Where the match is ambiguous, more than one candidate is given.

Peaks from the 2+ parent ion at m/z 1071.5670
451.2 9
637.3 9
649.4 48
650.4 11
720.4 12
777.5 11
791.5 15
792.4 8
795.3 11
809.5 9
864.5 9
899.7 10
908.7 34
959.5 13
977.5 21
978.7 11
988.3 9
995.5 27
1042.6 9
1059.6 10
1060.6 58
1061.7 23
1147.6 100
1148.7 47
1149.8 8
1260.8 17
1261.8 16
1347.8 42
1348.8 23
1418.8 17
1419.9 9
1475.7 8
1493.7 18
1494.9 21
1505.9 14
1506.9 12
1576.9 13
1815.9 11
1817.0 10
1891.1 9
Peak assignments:
649.4  y6
720.4  y7
791.5  y8
1060.6  y11
1147.6  y12
1260.8  y13
1347.8  y14
1418.8  y15
1505.9  y16
1576.9  y17
1815.9  y20
908.7  y20²⁺
637.3  b8
795.3  b10
995.5  b12
1493.7  b18
1891.1  b22
1042.6  y11-H2O
899.7  y20-H2O²⁺
777.5  b10-H2O
864.5  b11-H2O
977.5  b12-H2O
1475.7  b18-H2O
650.4  y6 M+1
792.4  y8 M+1
978.7  b12-H2O M+1
1061.7  y11 M+1
1148.7  y12 M+1
1261.8  y13 M+1
1348.8  y14 M+1
1419.9  y15 M+1
1494.9  b18 M+1
1506.9  y16 M+1
1817.0  y20 M+1
Putative peptide: SPAAPAAASASLSPATAAPQTAPK(+8) 99%
Share of listed intensity explained: 92%
Bonds covered: 12 of 23
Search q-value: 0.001
Protein match: Nascent polypeptide-associated complex subunit alpha, muscle-specific form (Naca, P70670)
Protein's organism: Mus musculus

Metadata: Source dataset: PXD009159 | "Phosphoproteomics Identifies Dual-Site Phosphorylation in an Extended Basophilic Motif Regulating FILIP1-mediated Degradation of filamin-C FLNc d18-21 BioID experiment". Biological source: Mus musculus. Sample details: strain: C2; material: myotubes; treatment: electrical pulse stimulation 4 h; time: differentiation day 4; extract: streptavidin pull-down of biotinylated proteins; mixed conditions: BirA* control, BirA*-FLNc d18-21 with biotin, BirA*-FLNc d18-21 without biotin. Protein digestion was performed with trypsin. Instrument: LTQ Orbitrap Elite. MS2 resolution: low (0.5 m/z tolerance).